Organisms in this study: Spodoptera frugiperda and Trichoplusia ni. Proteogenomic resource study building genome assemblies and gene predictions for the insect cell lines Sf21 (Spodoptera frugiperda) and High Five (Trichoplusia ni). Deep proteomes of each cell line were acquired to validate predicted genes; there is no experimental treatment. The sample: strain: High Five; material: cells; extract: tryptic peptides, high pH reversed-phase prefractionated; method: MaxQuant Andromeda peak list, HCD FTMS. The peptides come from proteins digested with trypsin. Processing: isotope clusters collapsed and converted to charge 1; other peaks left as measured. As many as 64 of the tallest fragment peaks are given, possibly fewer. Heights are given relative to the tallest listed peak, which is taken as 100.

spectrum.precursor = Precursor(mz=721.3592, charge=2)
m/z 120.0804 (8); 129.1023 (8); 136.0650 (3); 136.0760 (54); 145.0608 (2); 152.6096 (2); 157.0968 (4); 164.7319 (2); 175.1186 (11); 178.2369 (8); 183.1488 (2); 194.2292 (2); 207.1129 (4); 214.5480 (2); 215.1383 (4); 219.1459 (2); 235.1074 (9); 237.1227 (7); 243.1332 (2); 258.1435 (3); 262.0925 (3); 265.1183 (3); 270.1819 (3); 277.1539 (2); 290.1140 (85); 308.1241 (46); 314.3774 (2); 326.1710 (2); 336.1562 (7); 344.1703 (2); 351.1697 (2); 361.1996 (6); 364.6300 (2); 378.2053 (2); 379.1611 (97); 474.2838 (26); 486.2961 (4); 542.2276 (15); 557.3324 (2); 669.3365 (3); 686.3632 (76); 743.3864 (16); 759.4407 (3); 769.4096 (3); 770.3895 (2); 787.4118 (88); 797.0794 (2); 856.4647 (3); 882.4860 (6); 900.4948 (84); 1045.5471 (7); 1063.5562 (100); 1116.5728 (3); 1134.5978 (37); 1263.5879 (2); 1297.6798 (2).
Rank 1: (+43.01)-TYAYLTPDLWR (fairly high)
Formula: C68H96N16O19; Theoretical neutral mass: 1440.7038 Da; Mass error: +0.1 ppm; Explained intensity: 88%; Cleavages seen: 9 of 10; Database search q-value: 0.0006; Order taken from the database: P7-D8
Ions assigned:
1063.5562	y8
379.1611	b3
787.4118	y6
290.1140	b2-H2O
900.4948	y7
686.3632	y5
136.0760	imm(Y)
308.1241	b2
1134.5978	y9
474.2838	y3
542.2276	b4
175.1186	y1
235.1074	YA internal
1045.5471	y8-H2O
882.4860	y7-H2O
361.1996	y2
215.1383	LT internal
207.1129	YA-CO internal
669.3365	y5-NH3
769.4096	y6-H2O
1116.5728	y9-H2O
770.3895	y6-NH3
344.1703	y2-NH3
378.2053	YLT internal
326.1710	PDL internal
145.0608	b1
351.1697	a3
277.1539	YL internal